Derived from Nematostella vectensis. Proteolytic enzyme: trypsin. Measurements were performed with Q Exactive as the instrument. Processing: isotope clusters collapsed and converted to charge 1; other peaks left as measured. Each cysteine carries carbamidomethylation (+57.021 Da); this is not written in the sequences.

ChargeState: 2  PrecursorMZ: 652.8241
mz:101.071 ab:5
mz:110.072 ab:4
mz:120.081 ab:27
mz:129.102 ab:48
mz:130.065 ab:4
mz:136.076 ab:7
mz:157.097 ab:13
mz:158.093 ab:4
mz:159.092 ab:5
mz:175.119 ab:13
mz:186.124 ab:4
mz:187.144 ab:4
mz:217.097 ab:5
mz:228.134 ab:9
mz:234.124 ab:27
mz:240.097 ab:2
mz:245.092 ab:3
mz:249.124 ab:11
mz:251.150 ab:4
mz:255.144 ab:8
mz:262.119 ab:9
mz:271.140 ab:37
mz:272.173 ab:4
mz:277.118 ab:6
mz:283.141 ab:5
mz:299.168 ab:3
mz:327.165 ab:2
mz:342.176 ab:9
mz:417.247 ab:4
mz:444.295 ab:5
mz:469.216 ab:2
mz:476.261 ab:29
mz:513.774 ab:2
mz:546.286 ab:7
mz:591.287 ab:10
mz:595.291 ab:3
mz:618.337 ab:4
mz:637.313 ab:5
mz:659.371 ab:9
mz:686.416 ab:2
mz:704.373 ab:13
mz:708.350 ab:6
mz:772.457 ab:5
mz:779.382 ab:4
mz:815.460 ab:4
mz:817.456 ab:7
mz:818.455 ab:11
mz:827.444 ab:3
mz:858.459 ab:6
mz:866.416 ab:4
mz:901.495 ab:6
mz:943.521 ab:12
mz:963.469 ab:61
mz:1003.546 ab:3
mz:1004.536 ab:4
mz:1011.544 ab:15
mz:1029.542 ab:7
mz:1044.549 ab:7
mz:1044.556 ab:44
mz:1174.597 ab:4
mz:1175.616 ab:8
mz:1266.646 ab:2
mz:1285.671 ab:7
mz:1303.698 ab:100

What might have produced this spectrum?
(carb)-LNAPSAAMPYAR (90%)

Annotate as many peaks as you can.
963.469: y9
129.102: a1
271.140: b2
157.097: b1
175.119: y1
342.176: b3
136.076: immonium Y
708.350: y6
637.313: y5
283.141: internal NAP
779.382: y7
866.416: y8
158.093: y1-NH3
327.165: internal APSA

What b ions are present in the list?
b1, b2 and b3.

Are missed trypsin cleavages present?
None present.